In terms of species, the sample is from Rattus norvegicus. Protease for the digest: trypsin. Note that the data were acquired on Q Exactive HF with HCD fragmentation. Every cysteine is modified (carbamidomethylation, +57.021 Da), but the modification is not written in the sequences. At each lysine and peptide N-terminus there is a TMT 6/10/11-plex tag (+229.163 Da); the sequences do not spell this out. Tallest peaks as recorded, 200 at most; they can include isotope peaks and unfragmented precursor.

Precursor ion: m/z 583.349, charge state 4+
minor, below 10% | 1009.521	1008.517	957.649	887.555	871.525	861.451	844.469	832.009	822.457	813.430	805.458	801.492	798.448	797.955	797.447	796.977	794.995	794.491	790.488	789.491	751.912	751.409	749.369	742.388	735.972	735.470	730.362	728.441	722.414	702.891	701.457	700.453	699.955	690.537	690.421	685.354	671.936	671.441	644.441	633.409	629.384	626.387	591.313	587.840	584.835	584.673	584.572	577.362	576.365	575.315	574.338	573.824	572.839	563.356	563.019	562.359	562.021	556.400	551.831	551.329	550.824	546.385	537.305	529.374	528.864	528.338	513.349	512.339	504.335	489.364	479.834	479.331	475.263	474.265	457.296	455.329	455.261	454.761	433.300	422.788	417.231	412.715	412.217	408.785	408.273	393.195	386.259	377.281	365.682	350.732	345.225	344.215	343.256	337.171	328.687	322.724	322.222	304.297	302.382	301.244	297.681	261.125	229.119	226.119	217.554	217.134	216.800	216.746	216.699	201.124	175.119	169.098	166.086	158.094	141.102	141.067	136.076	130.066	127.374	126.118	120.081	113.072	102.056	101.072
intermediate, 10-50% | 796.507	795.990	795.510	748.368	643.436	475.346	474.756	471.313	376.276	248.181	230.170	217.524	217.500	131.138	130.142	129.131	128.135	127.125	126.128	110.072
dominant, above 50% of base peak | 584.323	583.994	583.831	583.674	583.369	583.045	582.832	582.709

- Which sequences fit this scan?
  GSSETGLAGPKPFPAVK (99%)

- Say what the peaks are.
  102.06 -> E immonium; 120.08 -> F immonium; 126.12 -> reporter ion; 126.13 -> reporter ion; 127.13 -> reporter ion; 128.14 -> reporter ion; 129.13 -> reporter ion; 130.14 -> reporter ion; 131.14 -> reporter ion; 226.12 -> internal AGP; 230.17 -> whole tag; 322.22 -> y4++; 322.72 -> y4++ isotope; 376.28 -> y1; 377.28 -> y1 isotope; 475.35 -> y2; 512.34 -> internal GPK; 528.34 -> y11+++; 546.39 -> y3; 643.44 -> y4; 644.44 -> y4 isotope; 671.44 -> y8++; 699.96 -> y9++; 700.45 -> y9++ isotope; 722.41 -> b11++; 730.36 -> b6-H2O; 735.47 -> y10++; 735.97 -> y10++ isotope; 748.37 -> b6; 749.37 -> b6 isotope; 844.47 -> b13++; 861.45 -> b7; 887.56 -> y6

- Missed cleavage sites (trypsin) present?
  No site was missed.

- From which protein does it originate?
  Pleckstrin homology domain containing A5 (Plekha5, E9PTG5), residues 883 to 899.

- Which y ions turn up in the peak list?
  y1, y2, y3, y4, y6, y8, y9, y10 and y11.